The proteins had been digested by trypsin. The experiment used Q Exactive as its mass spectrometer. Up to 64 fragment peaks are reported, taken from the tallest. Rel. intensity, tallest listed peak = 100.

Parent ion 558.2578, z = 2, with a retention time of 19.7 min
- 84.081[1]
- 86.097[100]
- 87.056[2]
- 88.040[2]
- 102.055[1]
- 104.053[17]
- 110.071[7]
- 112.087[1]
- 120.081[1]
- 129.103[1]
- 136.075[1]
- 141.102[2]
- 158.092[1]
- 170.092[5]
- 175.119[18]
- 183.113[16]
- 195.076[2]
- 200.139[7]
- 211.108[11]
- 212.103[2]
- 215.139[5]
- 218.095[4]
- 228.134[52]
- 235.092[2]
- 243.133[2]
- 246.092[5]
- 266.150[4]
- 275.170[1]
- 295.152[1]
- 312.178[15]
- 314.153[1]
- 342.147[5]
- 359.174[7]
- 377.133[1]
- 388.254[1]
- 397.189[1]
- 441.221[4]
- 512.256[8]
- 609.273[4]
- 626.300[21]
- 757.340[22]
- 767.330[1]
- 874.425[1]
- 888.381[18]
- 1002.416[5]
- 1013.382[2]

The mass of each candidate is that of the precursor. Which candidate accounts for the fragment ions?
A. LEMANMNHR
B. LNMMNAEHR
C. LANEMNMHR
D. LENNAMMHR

Answer: B, LNMMNAEHR.

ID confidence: very strong, 99%
Peak identities: 86.097 (Imm-L/I); 87.056 (Imm-N); 102.055 (Imm-E); 104.053 (Imm-M); 110.071 (Imm-H); 112.087 (Imm-R-NH3); 158.092 (y(1)-NH3); 175.119 (y(1)); 200.139 (a(2)); 211.108 (b(2)-NH3); 218.095 (internal-NM-CO); 228.134 (b(2)); 246.092 (internal-NM); 295.152 (y(2)-NH3); 312.178 (y(2)); 342.147 (b(3)-NH3); 359.174 (b(3)); 377.133 (internal-NMM); 441.221 (y(3)); 512.256 (y(4)); 609.273 (y(5)-NH3); 626.300 (y(5)); 757.340 (y(6)); 888.381 (y(7)); 1002.416 (y(8))